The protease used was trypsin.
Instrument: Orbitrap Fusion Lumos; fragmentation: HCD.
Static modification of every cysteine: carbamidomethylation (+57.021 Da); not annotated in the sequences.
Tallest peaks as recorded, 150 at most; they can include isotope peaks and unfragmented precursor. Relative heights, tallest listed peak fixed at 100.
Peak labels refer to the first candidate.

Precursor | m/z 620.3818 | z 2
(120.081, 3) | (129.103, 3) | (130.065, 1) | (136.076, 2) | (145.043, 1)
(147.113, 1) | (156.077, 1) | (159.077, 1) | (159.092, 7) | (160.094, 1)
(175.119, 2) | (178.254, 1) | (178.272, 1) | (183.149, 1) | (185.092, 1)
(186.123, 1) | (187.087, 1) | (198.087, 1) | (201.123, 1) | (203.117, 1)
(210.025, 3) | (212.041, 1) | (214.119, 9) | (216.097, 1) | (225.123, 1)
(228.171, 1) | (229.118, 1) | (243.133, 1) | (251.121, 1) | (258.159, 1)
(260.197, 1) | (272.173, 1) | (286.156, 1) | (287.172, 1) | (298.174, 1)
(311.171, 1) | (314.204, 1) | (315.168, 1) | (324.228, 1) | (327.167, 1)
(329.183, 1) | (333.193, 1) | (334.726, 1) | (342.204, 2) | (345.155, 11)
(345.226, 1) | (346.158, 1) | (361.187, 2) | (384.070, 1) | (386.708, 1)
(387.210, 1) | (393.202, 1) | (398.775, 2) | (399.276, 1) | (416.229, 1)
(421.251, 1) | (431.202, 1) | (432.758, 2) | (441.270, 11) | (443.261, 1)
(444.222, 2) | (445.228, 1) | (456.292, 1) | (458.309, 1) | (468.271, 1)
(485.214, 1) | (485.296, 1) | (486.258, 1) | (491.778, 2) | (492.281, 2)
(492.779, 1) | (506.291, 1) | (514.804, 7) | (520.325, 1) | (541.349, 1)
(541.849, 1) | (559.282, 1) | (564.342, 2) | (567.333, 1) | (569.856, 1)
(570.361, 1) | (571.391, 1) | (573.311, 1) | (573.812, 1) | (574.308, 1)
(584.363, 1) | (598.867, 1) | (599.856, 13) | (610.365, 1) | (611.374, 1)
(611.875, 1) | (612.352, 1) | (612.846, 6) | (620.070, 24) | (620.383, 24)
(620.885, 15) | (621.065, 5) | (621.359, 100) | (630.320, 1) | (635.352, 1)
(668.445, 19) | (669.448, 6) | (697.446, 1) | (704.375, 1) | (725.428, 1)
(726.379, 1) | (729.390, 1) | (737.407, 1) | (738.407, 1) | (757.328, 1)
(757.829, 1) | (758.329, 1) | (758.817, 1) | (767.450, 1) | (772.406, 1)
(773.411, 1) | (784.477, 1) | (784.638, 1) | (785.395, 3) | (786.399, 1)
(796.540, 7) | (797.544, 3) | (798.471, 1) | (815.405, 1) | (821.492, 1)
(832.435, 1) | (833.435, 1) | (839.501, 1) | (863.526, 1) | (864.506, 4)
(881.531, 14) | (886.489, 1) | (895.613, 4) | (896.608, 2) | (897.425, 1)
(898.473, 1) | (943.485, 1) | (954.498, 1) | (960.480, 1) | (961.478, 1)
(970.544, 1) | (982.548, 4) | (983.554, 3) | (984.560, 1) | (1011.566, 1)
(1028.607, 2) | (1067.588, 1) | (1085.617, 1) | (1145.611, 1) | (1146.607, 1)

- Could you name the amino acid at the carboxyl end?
  Arginine [R].

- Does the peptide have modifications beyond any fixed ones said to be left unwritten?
  Negative.

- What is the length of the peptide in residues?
  Residues: 11.

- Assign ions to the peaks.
  175.119 (y1+ +R) | 345.226 (y3+ +IG) | 458.309 (y4+ +I) | 571.391 (y5+ +I) | 668.445 (y6+ +P) | 334.726 (y6++) | 796.540 (y7+ +K) | 398.775 (y7++) | 895.613 (y8+ +V) | 541.349 (y9++ +W) | 569.856 (y10++ +G) | 159.077 (b2+ +TG) | 345.155 (b3+ +W) | 444.222 (b4+ +V) | 416.229 (a4+) | 611.374 (p-H2O++) | 611.875 (p-NH3++) | 620.383 (p++) | 324.228 (internal PII) | 159.092 (imm(W)) | 160.094 (imm(W) M+1) | 346.158 (b3+ M+1) | 399.276 (y7++ M+1) | 445.228 (b4+ M+1) | 541.849 (y9++ M+1) | 570.361 (y10++ M+1) | 620.885 (p++ M+1) | 669.448 (y6+ M+1) | 797.544 (y7+ M+1) | 896.608 (y8+ M+1)

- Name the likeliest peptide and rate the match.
  TGWVKPIIIGR
Reliability: secure, 99%

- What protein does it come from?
  Isocitrate dehydrogenase [NADP] cytoplasmic (Idh1, O88844), residues 122 to 132.

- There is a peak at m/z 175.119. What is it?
  You are looking at y1+ at m/z 175.119, which corresponds to the last residue (R), charge 1+.